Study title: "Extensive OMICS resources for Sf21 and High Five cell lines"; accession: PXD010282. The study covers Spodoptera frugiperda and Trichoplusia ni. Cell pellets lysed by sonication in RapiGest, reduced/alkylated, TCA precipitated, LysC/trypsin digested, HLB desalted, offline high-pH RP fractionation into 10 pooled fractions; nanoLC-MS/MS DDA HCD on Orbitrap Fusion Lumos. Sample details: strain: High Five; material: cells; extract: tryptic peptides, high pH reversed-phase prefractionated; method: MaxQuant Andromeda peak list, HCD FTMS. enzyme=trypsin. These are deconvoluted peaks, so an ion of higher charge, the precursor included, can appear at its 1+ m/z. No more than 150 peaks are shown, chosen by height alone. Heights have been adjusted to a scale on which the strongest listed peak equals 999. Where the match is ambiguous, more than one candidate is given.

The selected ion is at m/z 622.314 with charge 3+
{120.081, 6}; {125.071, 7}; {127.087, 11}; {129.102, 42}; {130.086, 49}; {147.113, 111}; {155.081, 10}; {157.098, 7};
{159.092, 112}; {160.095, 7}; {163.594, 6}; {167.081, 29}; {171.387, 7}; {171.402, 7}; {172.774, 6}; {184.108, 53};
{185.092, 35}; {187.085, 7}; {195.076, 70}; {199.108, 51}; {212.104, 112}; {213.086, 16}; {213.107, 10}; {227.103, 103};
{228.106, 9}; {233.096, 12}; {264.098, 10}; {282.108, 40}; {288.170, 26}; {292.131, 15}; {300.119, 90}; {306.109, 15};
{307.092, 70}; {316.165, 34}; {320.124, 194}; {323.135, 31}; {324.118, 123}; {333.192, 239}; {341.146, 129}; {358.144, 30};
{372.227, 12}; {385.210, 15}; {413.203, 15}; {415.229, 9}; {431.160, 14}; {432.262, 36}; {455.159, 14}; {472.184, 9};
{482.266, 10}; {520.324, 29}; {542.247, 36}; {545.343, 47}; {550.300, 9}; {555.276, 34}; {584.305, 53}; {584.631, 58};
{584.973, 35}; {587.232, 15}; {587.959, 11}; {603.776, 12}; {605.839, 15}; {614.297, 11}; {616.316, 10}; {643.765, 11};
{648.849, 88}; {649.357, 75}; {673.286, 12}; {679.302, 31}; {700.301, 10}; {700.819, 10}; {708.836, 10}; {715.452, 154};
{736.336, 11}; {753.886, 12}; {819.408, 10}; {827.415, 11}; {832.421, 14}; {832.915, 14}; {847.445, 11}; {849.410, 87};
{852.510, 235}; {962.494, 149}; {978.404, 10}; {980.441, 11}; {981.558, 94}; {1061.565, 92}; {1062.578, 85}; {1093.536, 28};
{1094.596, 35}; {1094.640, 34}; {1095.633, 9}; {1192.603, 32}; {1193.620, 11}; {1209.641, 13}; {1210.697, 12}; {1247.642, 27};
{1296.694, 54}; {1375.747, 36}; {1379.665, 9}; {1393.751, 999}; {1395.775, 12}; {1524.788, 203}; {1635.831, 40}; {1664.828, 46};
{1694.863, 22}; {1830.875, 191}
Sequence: NPEMPSDIEHGILVWK (prob. 99%)
Share of listed intensity explained: 69%
Cleavages seen: 12 of 15
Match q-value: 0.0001
Order taken from the database: N1-P2, S6-D7, G11-I12
Fragment assignments:
mz,ion
129.102,y1-H2O
130.086,y1-NH3
147.113,y1
157.098,int PS-CO
159.092,immonium W
160.095,immonium W iso1
167.081,int PS-H2O
184.108,a2
185.092,int PS
195.076,b2-NH3
199.108,int PE-CO
212.104,b2
213.107,b2 iso1
227.103,int PE
228.106,int PE iso1
282.108,int PSD-H2O
300.119,int PSD
316.165,y2-NH3
323.135,b3-H2O
324.118,b3-NH3
333.192,y2
341.146,b3
358.144,int PEM
413.203,int PSDI
415.229,y3-NH3
431.160,int MPSD
432.262,y3
455.159,b4-NH3
472.184,b4
542.247,int PSDIE
545.343,y4
616.316,parent-H2O(3+)
648.849,y11(2+)
649.357,y11(2+) iso1
679.302,int PSDIEH
708.836,b13-NH3(2+)
715.452,y6
753.886,y13-H2O(2+)
827.415,y14(2+)
852.510,y7
981.558,y8
1094.640,y9
1296.694,y11
1375.747,y12-H2O
1393.751,y12
1524.788,y13
1635.831,y14-H2O